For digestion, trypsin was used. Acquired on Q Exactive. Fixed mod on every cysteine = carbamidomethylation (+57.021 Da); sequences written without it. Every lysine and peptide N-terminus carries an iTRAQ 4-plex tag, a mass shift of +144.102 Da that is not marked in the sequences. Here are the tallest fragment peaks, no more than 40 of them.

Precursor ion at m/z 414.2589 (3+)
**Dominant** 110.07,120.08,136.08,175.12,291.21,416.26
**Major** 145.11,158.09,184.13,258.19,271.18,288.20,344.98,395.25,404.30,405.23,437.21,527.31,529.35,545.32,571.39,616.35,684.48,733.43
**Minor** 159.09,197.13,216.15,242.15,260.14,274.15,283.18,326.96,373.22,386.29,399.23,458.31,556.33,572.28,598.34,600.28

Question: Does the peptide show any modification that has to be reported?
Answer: No, nothing to report.

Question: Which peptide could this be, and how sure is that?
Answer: LHLGFIQIR
Estimated probability: 0.99
Not ruled out: n/a

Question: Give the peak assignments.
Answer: 175.12 y1, 288.20 y2, 416.26 y3, 529.35 y4, 733.43 y6, 258.19 b1, 395.25 b2, 283.18 b4 2+, 158.09 y1-NH3, 271.18 y2-NH3, 399.23 y3-NH3, 242.15 IQ internal, 110.07 imm. H, 120.08 imm. F, 145.11 cleaved tag

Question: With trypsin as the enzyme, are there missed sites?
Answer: Count: 0.

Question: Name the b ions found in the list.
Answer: b1, b2 and b4.